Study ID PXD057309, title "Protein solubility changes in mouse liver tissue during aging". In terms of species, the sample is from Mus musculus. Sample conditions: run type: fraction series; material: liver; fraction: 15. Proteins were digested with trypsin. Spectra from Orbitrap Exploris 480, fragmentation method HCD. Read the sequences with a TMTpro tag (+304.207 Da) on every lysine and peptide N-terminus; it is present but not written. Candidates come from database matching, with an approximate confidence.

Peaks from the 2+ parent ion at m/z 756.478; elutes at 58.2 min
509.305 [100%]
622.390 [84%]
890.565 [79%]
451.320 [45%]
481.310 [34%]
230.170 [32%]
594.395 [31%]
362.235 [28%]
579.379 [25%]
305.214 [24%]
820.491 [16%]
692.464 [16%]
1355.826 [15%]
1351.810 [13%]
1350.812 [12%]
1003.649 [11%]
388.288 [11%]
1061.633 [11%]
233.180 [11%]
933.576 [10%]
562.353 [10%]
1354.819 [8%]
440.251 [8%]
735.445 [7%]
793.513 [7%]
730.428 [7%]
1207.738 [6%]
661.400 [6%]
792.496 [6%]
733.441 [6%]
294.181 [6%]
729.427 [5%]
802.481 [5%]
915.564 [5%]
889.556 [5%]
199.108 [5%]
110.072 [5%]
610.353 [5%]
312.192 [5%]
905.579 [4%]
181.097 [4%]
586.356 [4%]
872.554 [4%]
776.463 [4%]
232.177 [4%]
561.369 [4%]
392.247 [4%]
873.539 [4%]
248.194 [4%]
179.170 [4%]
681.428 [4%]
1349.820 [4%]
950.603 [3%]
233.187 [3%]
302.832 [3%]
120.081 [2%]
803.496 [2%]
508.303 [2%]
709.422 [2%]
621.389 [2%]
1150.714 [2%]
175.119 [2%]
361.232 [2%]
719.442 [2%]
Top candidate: GFLPTLQK
Match confidence: 0.99
Molecular formula: C59[13C]14H120N12[15N]4O17 | Theoretical neutral mass: 1510.9368 Da | From protein: Peroxisomal acyl-coenzyme A oxidase 2 (Acox2, Q9QXD1) | Position in protein: 304-311 | Organism: Mus musculus | Observed mass: 1510.941 Da | Residues the ladder does not order: none
What each peak is:
451.320  y1
579.379  y2
692.464  y3
793.513  y4
890.565  y5
1003.649  y6
1150.714  y7
362.235  b1
509.305  b2
622.390  b3
719.442  b4
820.491  b5
933.576  b6
1061.633  b7
561.369  y2-H2O
562.353  y2-NH3
872.554  y5-H2O
873.539  y5-NH3
802.481  b5-H2O
915.564  b6-H2O
481.310  a2
594.395  a3
792.496  a5
905.579  a6
181.097  internal PT-H2O
199.108  internal PT
294.181  internal LPT-H2O
312.192  internal LPT
440.251  internal PTLQ
120.081  immonium F
305.214  tag ion